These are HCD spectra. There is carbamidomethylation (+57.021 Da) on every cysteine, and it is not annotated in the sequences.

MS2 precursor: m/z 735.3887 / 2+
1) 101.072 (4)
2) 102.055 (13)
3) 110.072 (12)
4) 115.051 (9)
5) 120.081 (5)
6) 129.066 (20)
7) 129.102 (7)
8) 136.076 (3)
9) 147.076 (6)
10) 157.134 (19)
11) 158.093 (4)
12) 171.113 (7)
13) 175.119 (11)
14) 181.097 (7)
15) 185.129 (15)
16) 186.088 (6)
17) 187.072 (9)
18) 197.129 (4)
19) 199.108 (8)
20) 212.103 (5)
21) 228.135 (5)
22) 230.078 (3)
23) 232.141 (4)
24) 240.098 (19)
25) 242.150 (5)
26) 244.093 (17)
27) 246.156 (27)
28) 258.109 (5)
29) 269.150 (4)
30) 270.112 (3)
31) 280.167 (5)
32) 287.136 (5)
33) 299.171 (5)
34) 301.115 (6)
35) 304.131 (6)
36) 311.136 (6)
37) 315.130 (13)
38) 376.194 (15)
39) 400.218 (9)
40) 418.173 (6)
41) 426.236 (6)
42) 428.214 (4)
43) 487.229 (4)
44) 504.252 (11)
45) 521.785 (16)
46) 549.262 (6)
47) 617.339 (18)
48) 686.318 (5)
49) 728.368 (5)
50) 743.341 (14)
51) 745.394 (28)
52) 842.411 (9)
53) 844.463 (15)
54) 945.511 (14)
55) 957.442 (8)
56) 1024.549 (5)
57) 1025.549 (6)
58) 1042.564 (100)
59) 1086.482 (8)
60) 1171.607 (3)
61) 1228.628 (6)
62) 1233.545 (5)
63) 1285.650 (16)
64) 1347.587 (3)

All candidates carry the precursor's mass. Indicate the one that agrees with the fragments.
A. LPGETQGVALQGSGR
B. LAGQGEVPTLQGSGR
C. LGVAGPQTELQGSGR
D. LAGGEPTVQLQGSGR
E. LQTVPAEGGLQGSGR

Candidate D, LAGGEPTVQLQGSGR.

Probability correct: 99%
Matched peaks:
ion	m/z
immonium Q	101.072
immonium E	102.055
int GG	115.051
int AG	129.066
a2+	157.134
y1-NH3+	158.093
int PT-CO	171.113
y1+	175.119
int PT-H2O	181.097
b2+	185.129
int QG	186.088
int GE	187.072
int PT	199.108
int VQ	228.135
y2+	232.141
b3+	242.150
int GGE	244.093
b4+	299.171
int AGGE	315.130
y4+	376.194
a5+	400.218
int PTVQ	426.236
b5+	428.214
y5-NH3+	487.229
y5+	504.252
y10++	521.785
y6+	617.339
y7-NH3+	728.368
y7+	745.394
y8+	844.463
y9+	945.511
y10-H2O+	1024.549
y10+	1042.564
y11+	1171.607
y12+	1228.628
y13+	1285.650